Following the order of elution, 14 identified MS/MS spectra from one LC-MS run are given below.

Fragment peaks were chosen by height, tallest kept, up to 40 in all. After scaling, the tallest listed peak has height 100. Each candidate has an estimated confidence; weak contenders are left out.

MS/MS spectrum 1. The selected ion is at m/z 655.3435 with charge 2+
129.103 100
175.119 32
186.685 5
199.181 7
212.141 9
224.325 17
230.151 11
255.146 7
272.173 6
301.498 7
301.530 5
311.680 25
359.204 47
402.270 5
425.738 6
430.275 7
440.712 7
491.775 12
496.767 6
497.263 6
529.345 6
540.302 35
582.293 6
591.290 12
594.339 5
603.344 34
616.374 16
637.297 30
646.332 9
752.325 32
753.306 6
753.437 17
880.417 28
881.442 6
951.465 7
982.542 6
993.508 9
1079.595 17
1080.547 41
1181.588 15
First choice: KTSLKDYDSPR
Confidence in the match: 99%
Error: +3.9 ppm | Share of listed intensity explained: 47% | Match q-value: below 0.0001
Peak annotations: 175.119 (y1 +R); 272.173 (y2 +P); 359.204 (y3 +S); 637.297 (y5 +YD); 752.325 (y6 +D); 880.417 (y7 +K); 440.712 (y7++); 993.508 (y8 +L); 497.263 (y8++); 1080.547 (y9 +S); 1181.588 (y10 +T); 591.290 (y10++); 230.151 (b2 +KT); 951.465 (b8); 255.146 (y2-NH3); 582.293 (y10-H2O++); 212.141 (b2-H2O); 646.332 (precursor-H2O++)
Likely co-fragmented peptide: TKPTQHSVAALR [z=2] - 529.345 (y5); 753.437 (y7); 982.542 (y9); 1079.595 (y10)

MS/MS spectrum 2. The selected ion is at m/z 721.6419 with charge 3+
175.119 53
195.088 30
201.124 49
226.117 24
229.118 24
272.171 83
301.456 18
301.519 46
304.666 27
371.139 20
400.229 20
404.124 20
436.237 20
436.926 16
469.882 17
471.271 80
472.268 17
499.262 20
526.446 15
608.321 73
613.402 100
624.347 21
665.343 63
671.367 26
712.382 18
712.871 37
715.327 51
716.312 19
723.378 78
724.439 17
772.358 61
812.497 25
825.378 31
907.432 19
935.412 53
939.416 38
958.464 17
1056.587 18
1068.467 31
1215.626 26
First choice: AGRVDTDGYC[Carbamidomethyl]ENC[Carbamidomethyl]GHAQPR
Confidence in the match: 99%
Error: +1.0 ppm | Share of listed intensity explained: 53% | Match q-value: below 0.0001 | Protein: Protein phosphatase 2C domain-containing protein (OGH68_12160, A0ABY6I5A5) | Position in protein: 220-238 | Protein's organism: Streptomyces peucetius
Peak annotations: 175.119 (y1 +R); 272.171 (y2 +P); 400.229 (y3 +Q); 471.271 (y4 +A); 608.321 (y5 +H); 304.666 (y5++); 665.343 (y6 +G); 825.378 (y7 +C[Carbamidomethyl]); 939.416 (y8 +N); 1068.467 (y9 +E); 499.262 (b5); 715.327 (b7 +TD); 772.358 (b8 +G); 935.412 (b9 +Y); 195.088 (GH internal); 226.117 (QP internal); 404.124 (C[Carbamidomethyl]EN internal)

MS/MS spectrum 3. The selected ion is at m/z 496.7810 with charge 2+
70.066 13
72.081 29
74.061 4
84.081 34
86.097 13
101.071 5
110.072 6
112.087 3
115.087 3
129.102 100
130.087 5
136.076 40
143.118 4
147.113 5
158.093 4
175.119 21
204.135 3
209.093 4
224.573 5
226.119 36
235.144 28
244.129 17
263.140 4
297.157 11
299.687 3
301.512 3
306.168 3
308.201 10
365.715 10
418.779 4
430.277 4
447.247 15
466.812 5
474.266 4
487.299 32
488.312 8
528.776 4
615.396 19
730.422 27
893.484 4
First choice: VYDKGALAR
Confidence in the match: 99%
Error: +2.4 ppm | Share of listed intensity explained: 57% | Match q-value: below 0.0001
Peak annotations: 175.119 (y1 +R); 430.277 (y4 +ALA); 487.299 (y5 +G); 615.396 (y6 +K); 308.201 (y6++); 730.422 (y7 +D); 365.715 (y7++); 893.484 (y8 +Y); 447.247 (y8++); 263.140 (b2 +VY); 158.093 (y1-NH3); 299.687 (y6-NH3++); 235.144 (a2); 244.129 (DK internal); 72.081 (immonium V); 84.081 (immonium K-NH3); 86.097 (immonium L/I); 112.087 (immonium R-NH3); 136.076 (immonium Y)

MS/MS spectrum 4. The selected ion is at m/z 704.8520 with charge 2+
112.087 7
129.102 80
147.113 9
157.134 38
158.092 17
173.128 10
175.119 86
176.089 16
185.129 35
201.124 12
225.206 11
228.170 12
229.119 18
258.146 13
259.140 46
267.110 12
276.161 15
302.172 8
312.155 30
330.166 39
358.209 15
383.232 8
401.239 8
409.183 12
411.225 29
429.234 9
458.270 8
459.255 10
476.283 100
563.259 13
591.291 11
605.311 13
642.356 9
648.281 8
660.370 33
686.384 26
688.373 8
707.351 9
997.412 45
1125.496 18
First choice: AIVKGYEEQDEK
Confidence in the match: 90%
Error: +0.9 ppm | Share of listed intensity explained: 29% | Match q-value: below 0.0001 | Protein: DNA-directed RNA polymerase subunit beta' (rpoC, A0ABY6I9X6) | Position in protein: 739-750 | Protein's organism: Streptomyces peucetius
Peak annotations: 147.113 (y1 +K); 648.281 (y5); 997.412 (y8 +GYE); 1125.496 (y9 +K); 563.259 (y9++); 185.129 (b2 +AI); 129.102 (y1-H2O); 258.146 (y2-H2O); 157.134 (a2)

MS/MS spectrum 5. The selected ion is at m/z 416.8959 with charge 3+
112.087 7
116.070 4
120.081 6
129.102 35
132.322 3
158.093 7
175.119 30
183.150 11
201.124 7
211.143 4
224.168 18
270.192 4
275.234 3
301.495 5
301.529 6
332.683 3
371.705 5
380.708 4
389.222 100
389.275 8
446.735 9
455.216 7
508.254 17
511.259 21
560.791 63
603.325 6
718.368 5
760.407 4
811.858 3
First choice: KVEDLRGFER
Confidence in the match: 99%
Error: +2.9 ppm | Share of listed intensity explained: 70% | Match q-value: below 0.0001 | Protein: Cell wall synthesis protein Wag31 (OGH68_09060, A0ABY6I4E7) | Position in protein: 256-265 | Protein's organism: Streptomyces peucetius
Peak annotations: 175.119 (y1 +R); 508.254 (y4 +GFE); 332.683 (y5++ +R); 389.222 (y6++ +L); 446.735 (y7++ +D); 511.259 (y8++ +E); 560.791 (y9++ +V); 158.093 (y1-NH3); 760.407 (y6-NH3); 380.708 (y6-NH3++); 211.143 (b2-NH3); 455.216 (b4-NH3); 270.192 (LR internal); 112.087 (immonium R-NH3); 120.081 (immonium F)

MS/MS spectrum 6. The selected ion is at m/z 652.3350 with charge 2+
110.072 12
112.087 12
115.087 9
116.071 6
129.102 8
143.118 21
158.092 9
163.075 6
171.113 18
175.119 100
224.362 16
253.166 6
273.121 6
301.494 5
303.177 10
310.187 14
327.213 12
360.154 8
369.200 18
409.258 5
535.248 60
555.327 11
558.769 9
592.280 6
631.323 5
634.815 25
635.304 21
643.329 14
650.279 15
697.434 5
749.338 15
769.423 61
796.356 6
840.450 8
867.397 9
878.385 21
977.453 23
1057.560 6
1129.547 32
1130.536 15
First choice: GLRVEVDASSDR
Confidence in the match: 99%
Error: +2.0 ppm | Share of listed intensity explained: 71% | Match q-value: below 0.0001
Peak annotations: 175.119 (y1 +R); 535.248 (y5); 650.279 (y6 +D); 749.338 (y7 +V); 878.385 (y8 +E); 977.453 (y9 +V); 171.113 (b2 +GL); 327.213 (b3 +R); 555.327 (b5 +VE); 769.423 (b7 +VD); 840.450 (b8 +A); 1129.547 (b11 +SSD); 158.092 (y1-NH3); 273.121 (y2-NH3); 360.154 (y3-NH3); 558.769 (y10-NH3++); 310.187 (b3-NH3); 409.258 (b4-NH3); 143.118 (a2); 643.329 (precursor-H2O++); 112.087 (immonium R-NH3)

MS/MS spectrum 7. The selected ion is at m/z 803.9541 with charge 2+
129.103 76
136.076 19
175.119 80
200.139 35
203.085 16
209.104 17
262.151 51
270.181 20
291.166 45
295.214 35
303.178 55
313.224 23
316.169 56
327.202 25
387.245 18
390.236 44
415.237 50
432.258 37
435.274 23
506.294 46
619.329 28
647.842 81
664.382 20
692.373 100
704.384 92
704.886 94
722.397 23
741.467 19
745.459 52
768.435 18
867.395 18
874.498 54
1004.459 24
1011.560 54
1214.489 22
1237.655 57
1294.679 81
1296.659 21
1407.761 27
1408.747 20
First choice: AKLGPEHESLIGTVR
Confidence in the match: 99%
Error: +6.1 ppm | Share of listed intensity explained: 51% | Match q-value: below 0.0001 | Protein: Response regulator transcription factor (OGH68_16910, A0ABY6IAX4) | Position in protein: 199-213 | Protein's organism: Streptomyces peucetius
Peak annotations: 175.119 (y1 +R); 432.258 (y4 +GTV); 745.459 (y7 +SLI); 874.498 (y8 +E); 1011.560 (y9 +H); 1237.655 (y11 +PE); 619.329 (y11++); 1294.679 (y12 +G); 647.842 (y12++); 1407.761 (y13 +L); 704.384 (y13++); 768.435 (y14++ +K); 200.139 (b2 +AK); 313.224 (b3 +L); 295.214 (b3-H2O); 704.886 (y13++ isotope)

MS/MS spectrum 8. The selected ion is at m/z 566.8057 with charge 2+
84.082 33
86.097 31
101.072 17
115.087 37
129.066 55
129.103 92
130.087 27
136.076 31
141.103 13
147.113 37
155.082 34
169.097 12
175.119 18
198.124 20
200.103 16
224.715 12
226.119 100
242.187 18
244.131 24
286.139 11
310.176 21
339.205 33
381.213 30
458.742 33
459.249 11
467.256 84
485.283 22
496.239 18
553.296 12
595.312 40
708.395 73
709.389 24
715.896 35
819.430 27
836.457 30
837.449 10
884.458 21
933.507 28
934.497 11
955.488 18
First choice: AGAPQIVDAYK
Confidence in the match: 99%
Error: +3.9 ppm | Share of listed intensity explained: 76% | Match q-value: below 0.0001
Peak annotations: 147.113 (y1 +K); 310.176 (y2 +Y); 381.213 (y3 +A); 496.239 (y4 +D); 595.312 (y5 +V); 708.395 (y6 +I); 836.457 (y7 +Q); 933.507 (y8 +P); 467.256 (y8++); 129.066 (b2 +AG); 200.103 (b3 +A); 129.103 (y1-H2O); 130.087 (y1-NH3); 819.430 (y7-NH3); 458.742 (y8-NH3++); 101.072 (a2); 141.103 (AP-CO internal); 169.097 (AP internal); 198.124 (PQ-CO internal); 226.119 (PQ internal); 286.139 (VDA internal); 339.205 (PQI internal); 553.296 (PQIVD internal); 84.082 (immonium K-NH3); 86.097 (immonium L/I); 136.076 (immonium Y)

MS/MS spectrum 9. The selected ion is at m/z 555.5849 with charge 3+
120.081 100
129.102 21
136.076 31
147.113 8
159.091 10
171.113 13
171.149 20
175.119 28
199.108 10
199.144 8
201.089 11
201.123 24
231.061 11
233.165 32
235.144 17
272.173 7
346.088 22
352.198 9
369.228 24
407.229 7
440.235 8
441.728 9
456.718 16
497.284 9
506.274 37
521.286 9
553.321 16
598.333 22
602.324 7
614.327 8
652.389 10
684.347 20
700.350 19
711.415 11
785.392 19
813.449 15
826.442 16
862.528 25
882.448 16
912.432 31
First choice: FLDDDFPDGHPYAR
Confidence in the match: 90%
Error: +3.7 ppm | Share of listed intensity explained: 43% | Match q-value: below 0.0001 | Protein: LLM class flavin-dependent oxidoreductase (OGH68_12825, A0ABY6I935) | Position in protein: 163-176 | Protein's organism: Streptomyces peucetius
Peak annotations: 175.119 (y1 +R); 506.274 (y4 +PYA); 700.350 (y6 +GH); 912.432 (y8 +PD); 456.718 (y8++); 233.165 (a2); 346.088 (DDD internal); 120.081 (immonium F); 136.076 (immonium Y)
Likely co-fragmented peptide: WAKGPDALDLTQPPR [z=3] - 272.173 (y2); 497.284 (y4); 598.333 (y5); 711.415 (y6); 826.442 (y7)

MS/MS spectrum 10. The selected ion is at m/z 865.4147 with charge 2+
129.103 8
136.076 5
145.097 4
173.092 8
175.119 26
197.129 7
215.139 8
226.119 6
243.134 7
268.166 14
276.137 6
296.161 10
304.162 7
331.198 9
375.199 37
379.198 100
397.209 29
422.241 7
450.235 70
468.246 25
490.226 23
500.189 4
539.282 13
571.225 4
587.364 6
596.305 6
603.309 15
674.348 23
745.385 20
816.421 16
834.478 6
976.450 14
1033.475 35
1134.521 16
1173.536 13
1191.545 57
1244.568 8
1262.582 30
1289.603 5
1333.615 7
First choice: [Gln->pyro-Glu]-QAITAAGTGC[Carbamidomethyl]AAALDAER
Confidence in the match: 99%
Error: +2.7 ppm | Share of listed intensity explained: 90% | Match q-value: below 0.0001 | Protein: Thioredoxin reductase (trxB, A0ABY6I8R9) | Position in protein: 297-314 | Protein's organism: Streptomyces peucetius
Peak annotations: 175.119 (y1 +R); 304.162 (y2 +E); 375.199 (y3 +A); 490.226 (y4 +D); 603.309 (y5 +L); 674.348 (y6 +A); 745.385 (y7 +A); 816.421 (y8 +A); 976.450 (y9 +C[Carbamidomethyl]); 1033.475 (y10 +G); 1134.521 (y11 +T); 1191.545 (y12 +G); 1262.582 (y13 +A); 1333.615 (y14 +A); 296.161 (b3 +[Gln->pyro-Glu]-QAI); 397.209 (b4 +T); 468.246 (b5 +A); 539.282 (b6 +A); 596.305 (b7 +G); 1173.536 (y12-H2O); 1244.568 (y13-H2O); 379.198 (b4-H2O); 450.235 (b5-H2O); 268.166 (a3); 145.097 (TA-CO internal); 173.092 (TA internal); 197.129 (IT-H2O internal); 215.139 (IT internal)

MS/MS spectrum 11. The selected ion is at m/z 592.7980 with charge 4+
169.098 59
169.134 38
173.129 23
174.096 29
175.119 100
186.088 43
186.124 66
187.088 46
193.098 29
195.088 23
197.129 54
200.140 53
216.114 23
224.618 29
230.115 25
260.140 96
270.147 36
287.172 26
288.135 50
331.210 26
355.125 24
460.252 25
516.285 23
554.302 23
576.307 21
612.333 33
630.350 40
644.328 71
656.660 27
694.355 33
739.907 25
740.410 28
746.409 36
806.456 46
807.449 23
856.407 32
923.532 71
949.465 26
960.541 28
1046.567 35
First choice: TWLAC[Carbamidomethyl]EEHREHLSQFLGVR
Confidence in the match: 90%
Error: +3.7 ppm | Share of listed intensity explained: 28% | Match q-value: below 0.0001 | Protein: Acetone carboxylase (OGH68_07920, A0ABY6II65) | Position in protein: 36-54 | Protein's organism: Streptomyces peucetius
Peak annotations: 175.119 (y1 +R); 331.210 (y3 +GV); 806.456 (y7); 739.907 (y12++); 656.660 (y16+++); 694.355 (y17+++ +L); 288.135 (b2 +TW); 260.140 (a2); 740.410 (y12++ isotope)

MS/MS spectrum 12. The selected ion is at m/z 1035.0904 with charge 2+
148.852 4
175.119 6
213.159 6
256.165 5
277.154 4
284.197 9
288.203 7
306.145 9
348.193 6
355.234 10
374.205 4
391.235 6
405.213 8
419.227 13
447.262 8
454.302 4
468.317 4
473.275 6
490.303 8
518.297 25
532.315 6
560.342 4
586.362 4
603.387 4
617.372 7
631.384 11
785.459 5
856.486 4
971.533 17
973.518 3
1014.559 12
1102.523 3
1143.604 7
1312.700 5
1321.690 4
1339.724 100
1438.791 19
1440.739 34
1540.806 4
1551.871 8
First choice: VLAAYIVPVEGTAPTVAELR
Confidence in the match: 99%
Error: +4.5 ppm | Share of listed intensity explained: 70% | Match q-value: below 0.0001
Peak annotations: 175.119 (y1 +R); 288.203 (y2 +L); 785.459 (y7); 856.486 (y8 +A); 1014.559 (y10 +GT); 1143.604 (y11 +E); 1339.724 (y13 +PV); 1438.791 (y14 +V); 1551.871 (y15 +I); 213.159 (b2 +VL); 284.197 (b3 +A); 355.234 (b4 +A); 518.297 (b5 +Y); 631.384 (b6 +I); 490.303 (a5); 603.387 (a6); 256.165 (LAA internal); 277.154 (YI internal); 306.145 (AAY internal); 348.193 (AYI internal); 419.227 (LAAY internal); 447.262 (AYIV internal); 473.275 (YIVP internal)

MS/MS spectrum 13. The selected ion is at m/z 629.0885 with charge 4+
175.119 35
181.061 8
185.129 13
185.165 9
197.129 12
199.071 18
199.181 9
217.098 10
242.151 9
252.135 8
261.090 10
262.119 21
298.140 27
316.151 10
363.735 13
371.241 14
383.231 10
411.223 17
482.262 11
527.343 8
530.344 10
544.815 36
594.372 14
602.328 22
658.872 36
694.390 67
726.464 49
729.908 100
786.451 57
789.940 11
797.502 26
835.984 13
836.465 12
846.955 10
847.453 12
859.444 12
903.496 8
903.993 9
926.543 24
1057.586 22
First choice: FNLFPHMTALANVMEAPVQVKR
Confidence in the match: 90%
Error: +6.6 ppm | Share of listed intensity explained: 28% | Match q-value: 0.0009
Peak annotations: 175.119 (y1 +R); 530.344 (y4 +QVK); 726.464 (y6 +PV); 363.735 (y6++); 797.502 (y7 +A); 926.543 (y8 +E); 1057.586 (y9 +M); 262.119 (b2 +FN); 298.140 (EAP internal)

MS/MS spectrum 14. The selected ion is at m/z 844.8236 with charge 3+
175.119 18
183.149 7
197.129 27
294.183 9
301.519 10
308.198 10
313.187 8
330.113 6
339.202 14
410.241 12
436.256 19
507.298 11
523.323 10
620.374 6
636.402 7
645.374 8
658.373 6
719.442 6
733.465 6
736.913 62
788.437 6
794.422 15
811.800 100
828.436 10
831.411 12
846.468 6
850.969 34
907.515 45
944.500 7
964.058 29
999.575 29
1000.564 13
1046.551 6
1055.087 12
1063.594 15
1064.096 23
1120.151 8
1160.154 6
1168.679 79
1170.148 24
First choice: VPPLQALLIDGTTGLVVAESAVGRR
Confidence in the match: 90%
Error: +2.2 ppm | Share of listed intensity explained: 83% | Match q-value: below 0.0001
Peak annotations: 175.119 (y1 +R); 645.374 (y6); 736.913 (y15++); 794.422 (y16++ +D); 850.969 (y17++ +I); 907.515 (y18++ +L); 964.058 (y19++ +L); 999.575 (y20++ +A); 1063.594 (y21++ +Q); 1120.151 (y22++ +L); 1168.679 (y23++ +P); 811.800 (y24+++ +P); 197.129 (b2 +VP); 294.183 (b3 +P); 719.442 (b7); 828.436 (y8-NH3); 1055.087 (y21-NH3++); 1160.154 (y23-NH3++); 308.198 (PPL internal); 313.187 (LQA internal); 339.202 (PLQ internal); 410.241 (PLQA internal); 436.256 (PPLQ internal); 523.323 (PLQAL internal); 620.374 (PPLQAL internal); 1064.096 (y21++ isotope)

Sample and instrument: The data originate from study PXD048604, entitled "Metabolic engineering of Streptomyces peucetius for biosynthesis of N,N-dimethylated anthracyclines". The material is from Streptomyces peucetius subsp. caesius. Digestion enzyme: trypsin. The peptide ions were fragmented by HCD; the mass spectrometer was Q Exactive HF.